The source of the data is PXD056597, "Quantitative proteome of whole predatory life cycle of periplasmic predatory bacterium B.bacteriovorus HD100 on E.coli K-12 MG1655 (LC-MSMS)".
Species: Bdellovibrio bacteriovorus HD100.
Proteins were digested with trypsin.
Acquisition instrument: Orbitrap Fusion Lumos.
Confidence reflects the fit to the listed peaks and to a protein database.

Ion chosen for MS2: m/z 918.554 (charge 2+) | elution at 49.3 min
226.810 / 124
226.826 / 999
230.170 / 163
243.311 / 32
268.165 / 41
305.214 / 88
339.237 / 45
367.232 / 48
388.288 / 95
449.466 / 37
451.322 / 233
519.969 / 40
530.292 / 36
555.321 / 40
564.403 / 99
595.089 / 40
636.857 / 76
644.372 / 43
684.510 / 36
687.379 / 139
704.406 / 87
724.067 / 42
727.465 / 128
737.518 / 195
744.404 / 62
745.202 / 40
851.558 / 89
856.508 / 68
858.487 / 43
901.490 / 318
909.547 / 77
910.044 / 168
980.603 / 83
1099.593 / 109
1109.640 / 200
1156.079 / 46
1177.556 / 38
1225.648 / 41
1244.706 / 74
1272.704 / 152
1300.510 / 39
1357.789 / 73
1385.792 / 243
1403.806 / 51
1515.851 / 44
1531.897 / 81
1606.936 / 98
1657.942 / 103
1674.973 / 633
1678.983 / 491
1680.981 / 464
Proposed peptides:
#1 [TMTpro]-K[TMTpro]NEEYLK[TMTpro] | 99%
PTMs: a TMTpro tag on the N-terminus, a TMTpro tag on K1 and a TMTpro tag on K7; Share of listed intensity explained: 32%; Bond coverage: 6 of 6; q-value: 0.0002; From protein: Tail-specific protease (prc, Q6MP94); Residues: 634-640; Species: Bdellovibrio bacteriovorus; Order taken from the database: none
Matched peaks: b6 at 1385.79, y1 at 451.32, b4 at 1109.64, b1 at 737.52, precursor-NH3++ at 910.04, b5 at 1272.70, y3 at 727.47, y6 at 1099.59, y2 at 564.40, b2 at 851.56, tag ion at 305.21, b3 at 980.60, precursor-H2O++ at 909.55, b5++ at 636.86, a5 at 1244.71, a6 at 1357.79, y4 at 856.51, b4++ at 555.32